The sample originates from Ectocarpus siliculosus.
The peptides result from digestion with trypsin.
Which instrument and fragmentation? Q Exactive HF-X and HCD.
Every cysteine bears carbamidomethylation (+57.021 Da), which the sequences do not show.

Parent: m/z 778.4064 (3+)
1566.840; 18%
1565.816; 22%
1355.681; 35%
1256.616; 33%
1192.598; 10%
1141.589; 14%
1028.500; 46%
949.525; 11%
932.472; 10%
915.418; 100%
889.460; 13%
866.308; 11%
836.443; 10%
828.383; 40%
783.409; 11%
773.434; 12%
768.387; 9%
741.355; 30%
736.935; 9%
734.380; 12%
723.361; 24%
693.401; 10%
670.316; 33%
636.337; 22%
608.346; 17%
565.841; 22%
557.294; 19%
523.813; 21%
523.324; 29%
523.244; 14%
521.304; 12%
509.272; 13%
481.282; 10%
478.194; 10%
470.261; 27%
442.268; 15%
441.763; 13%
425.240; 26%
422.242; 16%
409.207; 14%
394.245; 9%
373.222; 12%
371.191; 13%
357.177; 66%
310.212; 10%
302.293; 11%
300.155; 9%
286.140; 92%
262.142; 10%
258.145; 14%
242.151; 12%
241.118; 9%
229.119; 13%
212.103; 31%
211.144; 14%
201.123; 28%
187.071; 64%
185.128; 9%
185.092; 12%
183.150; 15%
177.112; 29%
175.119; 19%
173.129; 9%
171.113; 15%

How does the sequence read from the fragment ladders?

The precursor at m/z 778.4064 with charge 3+ has a neutral mass of 2332.197 Da.

The y ladder begins at 19.018 (water plus a proton) and is read from the C-terminus:
y2 262.142: +243.124 = a gap, perhaps D + K, or R + S
y3 409.207: +147.065 = F
y4 523.244: +114.037 = N
y5 670.316: +147.072 = F
y6 741.355: +71.039 = A
y7 828.383: +87.028 = S
y8 915.418: +87.035 = S
y9 1028.500: +113.082 = L/I
y10 1141.589: +113.089 = L/I
y11 1256.616: +115.027 = D
y12 1355.681: +99.065 = V
y14 1565.816: +210.135 = a gap, perhaps L/I + P
How far from the last y ion to MH+? 767.39 = a gap (residues unknown)

Series: b; read from: N-terminus; start: a proton (1.007):
b 187.071: +186.064 = a gap, perhaps W, or A + D, or E + G
b 286.140: +99.069 = V
b 357.177: +71.037 = A
b 470.261: +113.084 = L/I
b 557.294: +87.033 = S
b 768.387: +211.093 = a gap, perhaps N + P

Putting the steps together: [186.064]VALS[211.093][210.135]VDLLSSAFNF[243.124]. This is not a full sequence. L stands for leucine or isoleucine, which have the same mass.

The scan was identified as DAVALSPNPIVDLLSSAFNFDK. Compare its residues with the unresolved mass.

186.064 = DA (calculated 186.064)
211.093 = PN (calculated 211.096)
210.135 = PI (calculated 210.137)
243.124 = DK (calculated 243.122)
Calculated mass 2332.195 Da; observed 2332.197 Da.

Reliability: 99%
Marked peaks: 171.11 internal AV | 173.13 internal LS-CO | 183.15 internal PI-CO | 185.09 internal SP | 185.13 internal AL | 187.07 b2+ | 201.12 internal LS | 211.14 internal PI | 212.10 internal PN | 229.12 internal DL | 242.15 internal AVA | 258.15 a3+ | 262.14 y2+ | 286.14 b3+ | 310.21 internal PIV | 357.18 b4+ | 409.21 y3+ | 422.24 internal PNPI | 425.24 internal PIVD | 442.27 a5+ | 470.26 b5+ | 521.30 internal PNPIV | 523.24 y4+ | 557.29 b6+ | 636.34 b7-H2O+ | 670.32 y5+ | 741.36 y6+ | 768.39 b8+ | 783.41 y14++ | 828.38 y7+ | 915.42 y8+ | 932.47 y17++ | 1028.50 y9+ | 1141.59 y10+ | 1256.62 y11+ | 1355.68 y12+ | 1565.82 y14+